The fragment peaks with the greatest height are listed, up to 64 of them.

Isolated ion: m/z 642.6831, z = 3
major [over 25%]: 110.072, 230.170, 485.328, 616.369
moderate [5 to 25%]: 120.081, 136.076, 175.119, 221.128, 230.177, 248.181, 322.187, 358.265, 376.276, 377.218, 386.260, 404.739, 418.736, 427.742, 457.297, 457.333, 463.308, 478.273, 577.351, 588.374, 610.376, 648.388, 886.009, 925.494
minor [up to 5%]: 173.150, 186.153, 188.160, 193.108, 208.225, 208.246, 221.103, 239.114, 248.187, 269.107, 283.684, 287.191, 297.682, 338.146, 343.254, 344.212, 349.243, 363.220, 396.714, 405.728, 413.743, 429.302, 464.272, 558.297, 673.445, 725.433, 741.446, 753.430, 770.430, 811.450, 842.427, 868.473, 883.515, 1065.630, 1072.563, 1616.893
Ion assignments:
y(1)+ +K[+229.1629] 376.28
y(2)+ +S 463.31
y(3)+ +N 577.35
y(4)+ +A 648.39
y(5)+ +Y 811.45
y(6)+ +G 868.47
y(7)+ +G 925.49
y(8)+ +F 1072.56
b(1)+ +[+229.1629]-G 287.19
b(2)+ +V 386.26
b(3)+ +V 485.33
b(4)+ +M 616.37
b(5)+ +H 753.43
b(5)++ 377.22
b(6)++ +T 427.74
b(9)++ +FGG 558.30
b(6)-H2O++ 418.74
a(2)+ 358.27
a(3)+ 457.33
a(4)+ 588.37
a(5)+ 725.43
internal-HT-H2O 221.10
internal-HT 239.11
internal-MH 269.11
Imm-H 110.07
Imm-F 120.08
Imm-Y 136.08
tag ion 230.17
Interpretation: [+229.1629]-GVVMHTFGGYANSK[+229.1629]
P(correct): 0.99
Modifications: a TMT 6/10/11-plex tag on the N-terminus and a TMT 6/10/11-plex tag on K14
Precursor mass error: +2.1 ppm
Explained intensity: 72%
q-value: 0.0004
From protein: WD repeat-containing protein 82 (WDR82, Q6UXN9)
Protein positions: 226-239
Precursor neutral mass: 1925.027 Da

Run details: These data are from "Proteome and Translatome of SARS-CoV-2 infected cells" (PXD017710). Species sampled: Homo sapiens. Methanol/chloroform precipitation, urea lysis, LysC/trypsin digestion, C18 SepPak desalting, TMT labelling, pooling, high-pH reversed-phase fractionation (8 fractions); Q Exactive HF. Sample conditions: run type: fraction series; material: cells; fraction: 8. Protein digestion was performed with trypsin. For these measurements the instrument was Q Exactive HF and fragmentation was done by HCD.